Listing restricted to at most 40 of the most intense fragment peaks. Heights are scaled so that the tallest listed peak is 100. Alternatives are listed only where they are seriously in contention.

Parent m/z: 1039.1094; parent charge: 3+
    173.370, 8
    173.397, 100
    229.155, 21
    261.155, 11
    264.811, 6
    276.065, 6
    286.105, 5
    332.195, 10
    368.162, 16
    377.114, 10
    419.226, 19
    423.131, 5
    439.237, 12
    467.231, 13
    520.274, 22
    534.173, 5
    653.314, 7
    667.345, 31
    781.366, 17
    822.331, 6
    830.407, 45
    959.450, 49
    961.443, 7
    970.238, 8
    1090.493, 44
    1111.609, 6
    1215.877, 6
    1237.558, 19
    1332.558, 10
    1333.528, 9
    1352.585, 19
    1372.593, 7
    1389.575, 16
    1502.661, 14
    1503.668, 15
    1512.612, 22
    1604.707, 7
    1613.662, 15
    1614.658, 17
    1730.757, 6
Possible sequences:
* YGFVWQGN(deam)SYEGLTC(cam)DFMEYFTSAGGK [likely, 80%]
* YGFVWQ(deam)GNSYEGLTC(cam)DFMEYFTSAGGK [unlikely, 10%]
The fragments leave the site open.
Organism: Ferrimicrobium acidiphilum | Observed mass: 3114.306 Da
Assigned peaks (first sequence): [(261.155, "y3"), (276.065, "internal-C(cam)D"), (332.195, "y4"), (368.162, "b3"), (377.114, "internal-TC(cam)D"), (419.226, "y5"), (423.131, "internal-C(cam)DF"), (439.237, "a4"), (467.231, "b4"), (520.274, "y6"), (653.314, "b5"), (667.345, "y7"), (781.366, "b6"), (830.407, "y8"), (959.450, "y9"), (1090.493, "y10"), (1237.558, "y11"), (1332.558, "b11"), (1352.585, "y12"), (1389.575, "b12"), (1502.661, "b13"), (1503.668, "b13 isotope"), (1512.612, "y13"), (1613.662, "y14"), (1614.658, "y14 isotope")]

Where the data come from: The sample was taken from Ferrimicrobium acidiphilum DSM 19497. Recorded for this sample: run type: fraction series; strain: DSM 19497; material: cells; fraction: basic reverse phase fraction 04. Protein digestion was performed with trypsin. Mass spectrometer Orbitrap Fusion, fragmentation HCD.